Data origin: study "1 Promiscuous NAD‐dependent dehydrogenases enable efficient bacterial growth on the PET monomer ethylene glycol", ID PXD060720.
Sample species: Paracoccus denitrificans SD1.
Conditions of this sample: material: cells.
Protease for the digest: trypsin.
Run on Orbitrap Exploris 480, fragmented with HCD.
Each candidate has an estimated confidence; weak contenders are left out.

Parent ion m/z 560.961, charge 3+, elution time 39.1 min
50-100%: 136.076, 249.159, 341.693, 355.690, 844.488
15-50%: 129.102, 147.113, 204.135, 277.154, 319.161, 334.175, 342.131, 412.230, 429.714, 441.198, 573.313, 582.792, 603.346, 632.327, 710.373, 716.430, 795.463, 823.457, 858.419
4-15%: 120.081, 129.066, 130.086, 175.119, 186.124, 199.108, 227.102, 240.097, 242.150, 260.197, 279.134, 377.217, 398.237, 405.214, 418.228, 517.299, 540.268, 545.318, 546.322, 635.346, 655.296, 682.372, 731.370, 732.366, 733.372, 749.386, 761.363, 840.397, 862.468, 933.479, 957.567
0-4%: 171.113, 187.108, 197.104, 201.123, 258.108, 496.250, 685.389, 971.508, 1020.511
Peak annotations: 147.113 y1 +K, 204.135 y2 +G, 319.161 y3 +D, 418.228 y4 +V, 517.299 y5 +V, 632.327 y6 +D, 761.363 y7 +E, 858.419 y8 +P, 429.714 y8++, 971.508 y9 +L, 573.313 b5, 710.373 b6 +H, 355.690 b6++, 823.457 b7 +L, 412.230 b7++, 582.792 b10++ +PED, 129.102 y1-H2O, 130.086 y1-NH3, 186.124 y2-H2O, 187.108 y2-NH3, 840.397 y8-H2O, 197.104 b2-NH3, 545.318 a5, 795.463 a7, 199.108 int(PE-CO), 227.102 int(PE), 342.131 int(PED), 441.198 int(PEDV), 540.268 int(PEDVV), 655.296 int(PEDVVD), 136.076 imm. Y
Rank 1: GRPVYHLPEDVVDGK (99%)
Modified residues: none
Theoretical neutral mass: 1679.8631 Da
Explained intensity: 52%
Bonds covered: 10 of 14
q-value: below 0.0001
Organism: Paracoccus denitrificans
Order not fixed by the main ion series: G1-Y5
Likely interfering peptide: YIGAIGGGTIAK, 2+, precursor 560.82. Ions: 277.154 b2, 334.175 b3, 405.214 b4, 546.322 y6, 603.346 y7, 716.430 y8, 844.488 y10, 957.567 y11